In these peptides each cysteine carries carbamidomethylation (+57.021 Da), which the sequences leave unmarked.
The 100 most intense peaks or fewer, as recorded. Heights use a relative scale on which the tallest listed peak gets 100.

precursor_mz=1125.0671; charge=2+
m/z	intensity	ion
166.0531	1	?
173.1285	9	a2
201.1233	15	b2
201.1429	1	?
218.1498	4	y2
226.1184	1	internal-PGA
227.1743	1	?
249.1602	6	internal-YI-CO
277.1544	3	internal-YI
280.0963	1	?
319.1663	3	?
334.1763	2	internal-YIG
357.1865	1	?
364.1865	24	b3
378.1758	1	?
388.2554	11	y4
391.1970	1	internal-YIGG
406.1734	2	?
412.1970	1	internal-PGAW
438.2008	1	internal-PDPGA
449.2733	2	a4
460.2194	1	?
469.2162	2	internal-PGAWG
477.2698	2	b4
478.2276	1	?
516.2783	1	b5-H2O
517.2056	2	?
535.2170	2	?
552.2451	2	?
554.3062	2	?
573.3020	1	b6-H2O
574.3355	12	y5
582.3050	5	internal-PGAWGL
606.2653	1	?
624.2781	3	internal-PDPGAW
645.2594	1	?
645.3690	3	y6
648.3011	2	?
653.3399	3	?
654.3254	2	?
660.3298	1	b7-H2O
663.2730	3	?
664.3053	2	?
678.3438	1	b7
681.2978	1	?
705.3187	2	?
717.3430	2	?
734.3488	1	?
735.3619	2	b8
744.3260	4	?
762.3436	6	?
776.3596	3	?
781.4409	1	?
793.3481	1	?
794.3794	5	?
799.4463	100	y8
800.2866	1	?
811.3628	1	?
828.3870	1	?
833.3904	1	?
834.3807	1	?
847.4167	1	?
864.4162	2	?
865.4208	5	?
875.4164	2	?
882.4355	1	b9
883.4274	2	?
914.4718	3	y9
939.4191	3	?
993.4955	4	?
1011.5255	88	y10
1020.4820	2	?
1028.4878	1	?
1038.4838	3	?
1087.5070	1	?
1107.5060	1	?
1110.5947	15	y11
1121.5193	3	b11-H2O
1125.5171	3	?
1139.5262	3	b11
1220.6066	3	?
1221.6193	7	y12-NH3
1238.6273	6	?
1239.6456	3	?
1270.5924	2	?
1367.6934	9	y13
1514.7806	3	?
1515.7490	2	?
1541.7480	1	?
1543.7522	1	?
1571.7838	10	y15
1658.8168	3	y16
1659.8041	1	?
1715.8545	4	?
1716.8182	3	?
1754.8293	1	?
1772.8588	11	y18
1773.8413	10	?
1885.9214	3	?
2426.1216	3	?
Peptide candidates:
- TVYIGGSGFEQVPDPGAWGLAK (0.99)
PTMs: none; Mass error: +1.4 ppm; Share of listed intensity explained: 72%; Cleavages seen: 15 of 21; Source protein: Dihydroxyacetone kinase (SMACR_02626, A0A8S9A4M4); Position in protein: 589-610; Species: Sordaria macrospora; Order not shown by the fragments: T1-V2, E10-Q11, P15-G16, G19-L20, A21-K22

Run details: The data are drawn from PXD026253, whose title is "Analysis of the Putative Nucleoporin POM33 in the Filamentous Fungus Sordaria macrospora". This one is from Sordaria macrospora. Protease for the digest: trypsin. The mass spectrometer was Q Exactive HF. Fragment m/z values are singly charged equivalents where a charge could be assigned, and as recorded otherwise.